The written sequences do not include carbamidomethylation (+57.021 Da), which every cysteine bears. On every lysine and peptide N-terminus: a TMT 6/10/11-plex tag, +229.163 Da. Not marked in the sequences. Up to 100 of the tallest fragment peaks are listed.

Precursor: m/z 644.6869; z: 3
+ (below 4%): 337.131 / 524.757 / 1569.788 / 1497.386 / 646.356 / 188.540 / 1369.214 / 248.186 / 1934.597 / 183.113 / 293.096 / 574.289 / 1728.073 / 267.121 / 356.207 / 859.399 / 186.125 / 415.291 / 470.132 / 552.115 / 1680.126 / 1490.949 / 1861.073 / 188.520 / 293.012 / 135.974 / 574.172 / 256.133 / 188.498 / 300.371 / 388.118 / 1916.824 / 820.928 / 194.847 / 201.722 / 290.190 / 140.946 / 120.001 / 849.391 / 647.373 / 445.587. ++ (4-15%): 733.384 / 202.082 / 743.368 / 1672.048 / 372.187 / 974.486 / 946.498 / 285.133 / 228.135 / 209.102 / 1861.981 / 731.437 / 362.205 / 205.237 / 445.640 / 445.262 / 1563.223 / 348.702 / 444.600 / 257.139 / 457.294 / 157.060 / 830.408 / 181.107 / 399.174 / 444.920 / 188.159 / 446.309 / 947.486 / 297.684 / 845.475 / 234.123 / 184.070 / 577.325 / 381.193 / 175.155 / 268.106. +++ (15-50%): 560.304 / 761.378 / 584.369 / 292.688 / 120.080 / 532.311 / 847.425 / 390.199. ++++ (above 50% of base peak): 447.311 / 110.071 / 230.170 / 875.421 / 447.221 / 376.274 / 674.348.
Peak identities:
376.274,y1
447.311,y2
584.369,y3
292.688,y3++
731.437,y4
845.475,y5
390.199,b1
447.221,b2
560.304,b3
674.348,b4
761.378,b5
875.421,b6
974.486,b7
743.368,b11++
362.205,a1
532.311,a3
646.356,a4
733.384,a5
847.425,a6
946.498,a7
181.107,int(HA-CO)
184.070,int(NS-H2O)
202.082,int(NS)
209.102,int(HA)
228.135,int(LN)
257.139,int(FH-CO)
285.133,int(FH)
372.187,int(GLNS)
399.174,int(NFH)
110.071,imm(H)
120.080,imm(F)
230.170,whole tag
947.486,a7 M+1
Proposed peptides:
* CGLNSNVLNFHAK, confident
Chemical formula: C79[13C]8H140N22[15N]2O23S
Calculated monoisotopic mass: 1931.0453 Da
Explained intensity: 78%
Bond coverage: 12 of 12
Residues the ladder does not order: none

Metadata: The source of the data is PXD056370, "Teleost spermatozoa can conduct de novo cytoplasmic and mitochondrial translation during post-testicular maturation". Source species: Sparus aurata. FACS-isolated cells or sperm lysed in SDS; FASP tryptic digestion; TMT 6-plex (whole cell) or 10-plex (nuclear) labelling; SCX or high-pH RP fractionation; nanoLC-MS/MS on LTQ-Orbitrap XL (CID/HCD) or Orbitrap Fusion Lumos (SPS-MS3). Digestion was done with trypsin. Fragmentation was carried out by HCD.